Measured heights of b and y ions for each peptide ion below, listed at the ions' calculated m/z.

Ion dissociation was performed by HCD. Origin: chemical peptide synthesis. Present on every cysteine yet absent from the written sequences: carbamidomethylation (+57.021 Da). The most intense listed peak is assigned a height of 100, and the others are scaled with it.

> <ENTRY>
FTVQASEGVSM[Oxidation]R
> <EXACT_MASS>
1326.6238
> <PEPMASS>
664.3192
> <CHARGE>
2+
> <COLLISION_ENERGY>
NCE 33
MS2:
175.119|20 = y1;
249.123|52 = b2;
322.154|2 = y2;
348.192|4 = b3;
409.186|26 = y3;
476.250|6 = b4;
490.727|3 = y9++;
508.255|7 = y4;
547.287|4 = b5;
565.276|40 = y5;
634.320|2 = b6;
694.319|20 = y6;
781.351|76 = y7;
852.388|100 = y8;
980.447|70 = y9;
1079.515|31 = y10;
1180.563|4 = y11

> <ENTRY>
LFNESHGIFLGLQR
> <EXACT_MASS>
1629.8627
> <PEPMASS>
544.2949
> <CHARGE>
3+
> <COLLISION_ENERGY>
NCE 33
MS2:
175.119|49 = y1;
261.160|21 = b2;
393.182|5 = b7++;
473.283|68 = y4;
520.804|35 = y9++;
564.320|15 = y10++;
586.367|35 = y5;
685.862|48 = y12++;
733.436|66 = y6;
759.397|58 = y13++;
785.358|18 = b7;
846.520|16 = y7;
898.442|16 = b8;
903.541|100 = y8;
1040.600|27 = y9;
1045.510|14 = b9;
1127.632|17 = y10

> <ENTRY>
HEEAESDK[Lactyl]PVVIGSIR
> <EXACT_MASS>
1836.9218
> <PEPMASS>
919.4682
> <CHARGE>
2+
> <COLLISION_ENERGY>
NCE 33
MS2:
175.119|85 = y1;
267.109|95 = b2;
396.151|30 = b3;
432.257|32 = y4;
467.188|23 = b4;
545.341|33 = y5;
596.231|19 = b5;
644.409|17 = y6;
798.290|28 = b7;
840.530|100 = y8;
998.406|36 = b8;
1040.646|82 = y9;
1155.673|29 = y10;
1242.705|53 = y11;
1371.748|38 = y12;
1442.785|51 = y13;
1571.828|69 = y14;
1700.870|27 = y15

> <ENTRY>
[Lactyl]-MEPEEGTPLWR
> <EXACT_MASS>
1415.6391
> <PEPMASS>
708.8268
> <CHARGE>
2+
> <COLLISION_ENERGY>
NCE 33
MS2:
175.119|25 = y1;
361.198|16 = y2;
474.282|3 = y3;
542.775|62 = y9++;
571.335|85 = y4;
672.383|15 = y5;
729.404|70 = y6;
858.447|55 = y7;
987.489|30 = y8;
1084.542|100 = y9;
1213.585|31 = y10

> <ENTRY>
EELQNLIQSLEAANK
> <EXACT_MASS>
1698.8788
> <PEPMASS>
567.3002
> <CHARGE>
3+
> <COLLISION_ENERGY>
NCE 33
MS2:
147.113|14 = y1;
259.092|26 = b2;
261.156|54 = y2;
332.193|42 = y3;
372.177|14 = b3;
403.230|63 = y4;
430.727|4 = y8++;
500.235|16 = b4;
532.273|72 = y5;
614.278|69 = b5;
645.357|35 = y6;
727.362|63 = b6;
732.389|100 = y7;
840.446|9 = b7;
860.447|91 = y8;
973.531|20 = y9;
1200.658|3 = y11

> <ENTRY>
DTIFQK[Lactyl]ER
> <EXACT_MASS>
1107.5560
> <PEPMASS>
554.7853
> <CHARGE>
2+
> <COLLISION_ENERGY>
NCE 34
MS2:
175.119|18 = y1;
217.082|14 = b2;
304.162|7 = y2;
316.672|1 = y4++;
330.166|6 = b3;
390.206|4 = y5++;
403.208|1 = b6++;
504.278|20 = y3;
605.293|1 = b5;
632.336|38 = y4;
779.405|100 = y5;
892.489|22 = y6

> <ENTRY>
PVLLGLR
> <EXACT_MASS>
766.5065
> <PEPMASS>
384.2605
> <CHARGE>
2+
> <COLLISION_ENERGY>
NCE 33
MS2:
175.119|27 = y1;
197.128|33 = b2;
288.203|3 = y2;
310.213|4 = b3;
345.224|14 = y3;
458.309|31 = y4;
571.393|100 = y5;
670.461|45 = y6

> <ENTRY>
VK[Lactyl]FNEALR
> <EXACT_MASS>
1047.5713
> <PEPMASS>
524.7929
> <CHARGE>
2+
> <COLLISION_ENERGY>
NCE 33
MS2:
175.119|28 = y1;
300.192|6 = b2;
359.240|2 = y3;
475.259|2 = y7++;
488.283|2 = y4;
561.303|100 = b4;
602.326|11 = y5;
749.394|37 = y6;
949.510|8 = y7

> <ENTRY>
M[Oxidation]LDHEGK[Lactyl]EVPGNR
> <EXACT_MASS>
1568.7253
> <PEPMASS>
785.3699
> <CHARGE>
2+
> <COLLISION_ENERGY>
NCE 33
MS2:
175.119|20 = y1;
261.127|10 = b2;
289.162|3 = y2;
346.183|5 = y3;
376.154|7 = b3;
443.236|100 = y4;
513.213|11 = b4;
542.305|24 = y5;
597.797|40 = y10++;
642.255|12 = b5;
655.310|27 = y11++;
671.347|16 = y6;
711.852|5 = y12++;
871.463|10 = y7;
899.393|7 = b7;
928.485|69 = y8;
1028.435|12 = b8;
1057.527|46 = y9;
1127.504|30 = b9;
1194.586|19 = y10;
1309.613|17 = y11

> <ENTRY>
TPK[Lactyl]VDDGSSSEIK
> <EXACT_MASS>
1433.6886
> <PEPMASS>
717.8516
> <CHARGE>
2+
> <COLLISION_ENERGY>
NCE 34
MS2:
147.113|100 = y1;
260.197|45 = y2;
389.239|16 = y3;
476.271|15 = y4;
563.304|16 = y5;
644.799|10 = b12++;
650.336|21 = y6

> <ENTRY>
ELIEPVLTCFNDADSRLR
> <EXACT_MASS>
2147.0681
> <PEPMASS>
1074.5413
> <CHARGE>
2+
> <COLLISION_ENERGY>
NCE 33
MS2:
175.119|10 = y1;
243.134|24 = b2;
356.218|10 = b3;
582.313|100 = b5;
681.382|32 = b6;
794.466|19 = b7;
895.513|20 = b8

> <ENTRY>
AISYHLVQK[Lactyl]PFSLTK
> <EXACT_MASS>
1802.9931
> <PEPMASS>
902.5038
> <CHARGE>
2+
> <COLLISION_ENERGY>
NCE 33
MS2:
147.113|54 = y1;
185.128|39 = b2;
248.160|100 = y2;
272.160|48 = b3;
448.277|32 = y4;
572.283|76 = b5;
685.367|92 = b6;
692.398|98 = y6;
784.435|50 = b7;
810.443|16 = y13++;
892.514|38 = y7;
912.494|40 = b8;
1020.572|22 = y8;
1112.610|51 = b9;
1119.641|64 = y9;
1232.725|40 = y10

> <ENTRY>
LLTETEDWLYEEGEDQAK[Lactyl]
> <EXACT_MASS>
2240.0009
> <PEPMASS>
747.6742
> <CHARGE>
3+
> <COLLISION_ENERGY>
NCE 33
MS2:
110.071|11 = y1++;
227.175|100 = b2;
328.223|34 = b3;
457.266|19 = b4;
558.313|14 = b5;
687.356|19 = b6;
802.383|90 = b7;
1101.546|16 = b9;
1439.633|9 = y11